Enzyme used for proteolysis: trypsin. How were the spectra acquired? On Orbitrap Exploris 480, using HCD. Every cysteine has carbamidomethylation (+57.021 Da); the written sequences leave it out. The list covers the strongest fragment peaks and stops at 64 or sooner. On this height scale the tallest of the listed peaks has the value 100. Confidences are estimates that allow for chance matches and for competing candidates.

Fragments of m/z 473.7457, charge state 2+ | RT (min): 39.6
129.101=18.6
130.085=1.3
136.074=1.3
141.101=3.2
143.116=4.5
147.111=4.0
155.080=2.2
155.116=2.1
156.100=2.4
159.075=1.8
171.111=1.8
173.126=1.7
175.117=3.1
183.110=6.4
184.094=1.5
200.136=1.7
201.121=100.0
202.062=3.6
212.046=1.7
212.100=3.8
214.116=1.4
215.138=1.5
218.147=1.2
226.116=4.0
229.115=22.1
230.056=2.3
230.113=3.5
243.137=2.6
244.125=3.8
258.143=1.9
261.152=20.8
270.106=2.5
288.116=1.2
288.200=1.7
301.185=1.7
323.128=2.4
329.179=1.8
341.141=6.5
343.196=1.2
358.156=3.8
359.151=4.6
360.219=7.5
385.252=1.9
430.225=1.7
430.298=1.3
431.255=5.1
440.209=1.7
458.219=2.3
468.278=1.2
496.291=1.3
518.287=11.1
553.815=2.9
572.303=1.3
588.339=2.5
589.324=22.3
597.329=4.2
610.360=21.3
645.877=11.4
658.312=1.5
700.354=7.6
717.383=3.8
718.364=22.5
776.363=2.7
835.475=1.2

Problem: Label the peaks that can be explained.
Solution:
- y1, 147.111
- y2, 261.152
- y3, 360.219
- y4, 431.255
- y5, 518.287
- y6, 589.324
- y7, 718.364
- b2, 229.115
- b3, 358.156
- y1-H2O, 129.101
- y1-NH3, 130.085
- y2-NH3, 244.125
- y3-NH3, 343.196
- y6-NH3, 572.303
- y7-H2O, 700.354
- a2, 201.121
- internal AV-CO, 143.116
- internal AS, 159.075
- internal AV, 171.111
- internal VN, 214.116
- internal SAV, 258.143
- internal EAS-H2O, 270.106
- internal EAS, 288.116
- internal ASAV, 329.179
- internal EASA, 359.151

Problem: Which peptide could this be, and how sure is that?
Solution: DLEASAVNK
Posterior probability: 99%

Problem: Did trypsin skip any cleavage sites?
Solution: None.